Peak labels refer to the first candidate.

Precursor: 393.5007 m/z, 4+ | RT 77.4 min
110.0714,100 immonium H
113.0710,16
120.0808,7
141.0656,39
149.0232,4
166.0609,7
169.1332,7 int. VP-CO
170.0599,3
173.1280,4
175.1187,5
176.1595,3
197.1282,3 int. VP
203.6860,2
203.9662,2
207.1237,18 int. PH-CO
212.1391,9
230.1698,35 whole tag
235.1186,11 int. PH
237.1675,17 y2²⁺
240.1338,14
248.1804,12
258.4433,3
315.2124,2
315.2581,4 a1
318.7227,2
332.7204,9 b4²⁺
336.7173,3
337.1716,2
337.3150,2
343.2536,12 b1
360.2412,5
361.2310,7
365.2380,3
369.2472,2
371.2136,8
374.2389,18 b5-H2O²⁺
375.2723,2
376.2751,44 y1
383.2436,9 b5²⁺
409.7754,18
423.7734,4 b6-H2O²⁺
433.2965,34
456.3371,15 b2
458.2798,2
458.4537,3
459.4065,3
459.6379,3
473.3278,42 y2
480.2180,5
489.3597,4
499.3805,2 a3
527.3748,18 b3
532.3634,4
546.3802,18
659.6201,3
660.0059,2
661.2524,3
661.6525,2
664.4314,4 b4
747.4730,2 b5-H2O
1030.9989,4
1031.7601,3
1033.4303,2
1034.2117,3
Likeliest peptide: (+229.16)-LLAHTVPHPK(+229.16) (confident)
Monoisotopic mass: 1569.9761 Da | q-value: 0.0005 | From protein: Phosphorylase b kinase regulatory subunit alpha, skeletal muscle isoform (Phka1, P18826) | Position in protein: 668-677 | Organism: Mus musculus | Order not shown by the fragments: V6-H8

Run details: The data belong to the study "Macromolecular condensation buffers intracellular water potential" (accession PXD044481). The sample material stems from Mus musculus. Sample conditions: material: primary lung fibroblasts; tmt channels: control, hypoosmotic, hyperosmotic, low temperature, high temperature (duplicates) mixed in one run. Protease used: trypsin. Precursors were fragmented using HCD; instrument: Q Exactive.